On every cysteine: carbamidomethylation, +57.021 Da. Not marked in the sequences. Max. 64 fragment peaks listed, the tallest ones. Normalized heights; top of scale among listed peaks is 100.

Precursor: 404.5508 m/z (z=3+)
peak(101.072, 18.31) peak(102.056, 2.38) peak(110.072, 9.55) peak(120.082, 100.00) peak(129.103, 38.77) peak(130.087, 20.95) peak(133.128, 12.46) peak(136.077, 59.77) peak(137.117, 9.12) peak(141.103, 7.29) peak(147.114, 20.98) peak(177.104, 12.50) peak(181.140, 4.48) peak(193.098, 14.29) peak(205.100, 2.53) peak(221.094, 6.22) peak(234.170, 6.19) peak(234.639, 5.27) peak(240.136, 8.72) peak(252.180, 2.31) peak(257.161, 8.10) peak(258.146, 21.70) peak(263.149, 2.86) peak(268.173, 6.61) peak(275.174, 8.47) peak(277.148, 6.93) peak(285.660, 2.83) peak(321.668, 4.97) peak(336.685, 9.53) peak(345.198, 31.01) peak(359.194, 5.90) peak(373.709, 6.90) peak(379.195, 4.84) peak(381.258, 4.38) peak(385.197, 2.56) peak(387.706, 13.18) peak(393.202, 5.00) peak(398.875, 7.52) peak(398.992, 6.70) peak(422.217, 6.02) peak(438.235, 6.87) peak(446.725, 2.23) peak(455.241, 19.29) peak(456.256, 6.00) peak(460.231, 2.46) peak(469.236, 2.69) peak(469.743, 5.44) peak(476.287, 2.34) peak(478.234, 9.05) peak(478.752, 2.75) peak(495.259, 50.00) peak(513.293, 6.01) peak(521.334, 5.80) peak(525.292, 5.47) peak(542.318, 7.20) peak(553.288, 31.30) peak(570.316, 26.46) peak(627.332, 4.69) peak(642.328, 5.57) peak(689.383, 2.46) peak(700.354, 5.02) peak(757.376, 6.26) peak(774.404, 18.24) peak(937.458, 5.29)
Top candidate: KRGGGGGFGYQK
Posterior probability: 99%
Molecular formula: C53H82N18O15; Calculated mass: 1210.6207 Da; Species: Homo sapiens; Observed mass: 1210.631 Da; Order taken from the database: K1-G6
Matched peaks: 101.072 imm(Q), 120.082 imm(F), 129.103 y1-H2O, 130.087 y1-NH3, 136.077 imm(Y), 147.114 y1, 177.104 int. GF-CO, 193.098 int. GY-CO, 205.100 int. GF, 221.094 int. GY, 257.161 y2-H2O, 258.146 y2-NH3, 275.174 y2, 277.148 b7-NH3²⁺, 285.660 b7²⁺, 321.668 y5²⁺, 359.194 b8²⁺, 379.195 b9-NH3²⁺, 387.706 b9²⁺, 398.875 precursor-NH3³⁺, 438.235 y3, 460.231 b10-H2O²⁺, 469.236 b10²⁺, 478.234 y4-NH3, 495.259 y4, 513.293 b6, 542.318 a7, 553.288 b7-NH3, 570.316 b7, 642.328 y5, 700.354 b8-NH3, 757.376 b9-NH3, 774.404 b9, 937.458 b10

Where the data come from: The sample under study is from Homo sapiens. Experimental condition: extract: whole proteome; method: triplex SILAC (light/medium/heavy), basic reversed-phase fractionation, Q Exactive; silac mix: light DMSO, medium lenalidomide 1 uM, heavy lenalidomide 10 uM; fraction: 24. The protease here was trypsin. Fragmentation was carried out by HCD.